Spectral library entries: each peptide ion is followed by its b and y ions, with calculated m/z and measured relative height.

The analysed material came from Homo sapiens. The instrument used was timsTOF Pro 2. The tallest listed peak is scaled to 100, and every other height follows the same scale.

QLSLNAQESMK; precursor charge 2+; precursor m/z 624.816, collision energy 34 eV
494.228/88.0 = y4
622.286/27.2 = y5
693.324/76.1 = y6
807.367/100.0 = y7
920.451/37.0 = y8
1007.483/82.6 = y9

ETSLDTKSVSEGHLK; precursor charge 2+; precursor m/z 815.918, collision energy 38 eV
397.256/64.0 = y3
454.277/75.6 = y4
546.241/34.9 = b5
583.320/47.7 = y5
647.288/62.8 = b6
670.352/40.7 = y6
769.420/50.0 = y7
775.383/68.6 = b7
856.452/100.0 = y8
862.415/47.7 = b8
984.547/40.7 = y9
1048.516/12.8 = b10
1085.595/44.2 = y10
1177.558/30.2 = b11
1200.622/81.4 = y11
1400.738/75.6 = y13

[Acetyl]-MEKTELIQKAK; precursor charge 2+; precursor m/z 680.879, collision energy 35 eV
218.150/22.2 = y2
346.245/59.1 = y3
431.196/14.7 = b3
474.303/52.8 = y4
532.244/35.7 = b4
587.388/19.0 = y5
661.286/46.4 = b5
700.472/36.1 = y6
774.370/23.8 = b6
829.514/52.8 = y7
887.454/37.7 = b7
930.562/100.0 = y8
1015.513/24.2 = b8
1058.657/17.1 = y9
1143.608/28.6 = b9
1187.699/23.4 = y10
1214.645/11.5 = b10

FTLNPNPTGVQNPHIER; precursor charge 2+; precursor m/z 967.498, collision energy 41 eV
304.162/46.0 = y2
417.246/71.0 = y3
476.250/46.0 = b4
573.303/61.0 = b5
651.357/49.0 = y5
687.346/50.0 = b6
893.459/21.0 = y7
942.468/45.0 = b9
992.527/37.0 = y8
1041.536/30.0 = b10
1150.596/24.0 = y10
1169.595/24.0 = b11
1247.649/100.0 = y11
1458.745/27.0 = y13

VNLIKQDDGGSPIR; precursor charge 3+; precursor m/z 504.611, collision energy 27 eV
214.119/18.7 = b2
288.203/11.5 = y2
327.203/34.0 = b3
385.256/62.7 = y3
440.287/45.9 = b4
472.288/23.9 = y4
472.725/31.6 = y9^2
529.309/27.3 = y5
536.773/100.0 = y10^2
586.331/53.6 = y6
593.315/30.2 = y11^2
649.857/34.9 = y12^2
669.357/24.9 = b13^2
701.358/12.9 = y7
706.878/21.1 = y13^2
811.467/5.3 = b7
816.385/17.7 = y8
926.494/14.8 = b8
944.443/17.7 = y9
1040.537/32.1 = b10
1072.538/23.9 = y10
1185.622/11.0 = y11

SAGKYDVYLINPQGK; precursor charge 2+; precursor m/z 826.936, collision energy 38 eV
332.193/59.1 = y3
344.193/33.1 = b4
429.246/80.3 = y4
507.256/41.6 = b5
543.289/100.0 = y5
622.283/39.4 = b6
656.373/65.5 = y6
721.352/34.5 = b7
769.457/44.4 = y7
884.415/69.0 = b8
932.520/53.5 = y8
997.499/55.6 = b9
1031.588/14.1 = y9
1110.583/19.0 = b10
1146.615/34.5 = y10
1224.626/50.0 = b11
1309.679/14.1 = y11
1449.737/17.6 = b13

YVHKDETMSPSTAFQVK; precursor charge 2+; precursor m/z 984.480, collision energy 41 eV
400.198/54.6 = b3
521.308/34.9 = y4
528.293/74.4 = b4
643.320/25.6 = b5
772.362/11.6 = b6
873.410/47.7 = b7
877.478/57.0 = y8
964.510/45.3 = y9
1091.483/53.5 = b9
1095.550/100.0 = y10
1188.535/36.0 = b10
1568.762/11.6 = y14

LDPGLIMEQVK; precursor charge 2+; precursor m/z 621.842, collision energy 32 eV
246.181/32.6 = y2
326.171/17.9 = b3
374.240/25.1 = y3
383.193/18.4 = b4
496.277/8.1 = b5
503.282/7.2 = y4
609.361/13.3 = b6
634.323/51.3 = y5
740.401/12.7 = b7
747.407/100.0 = y6
860.491/19.0 = y7
869.444/3.2 = b8
917.512/53.0 = y8
1014.565/43.5 = y9
1129.592/11.8 = y10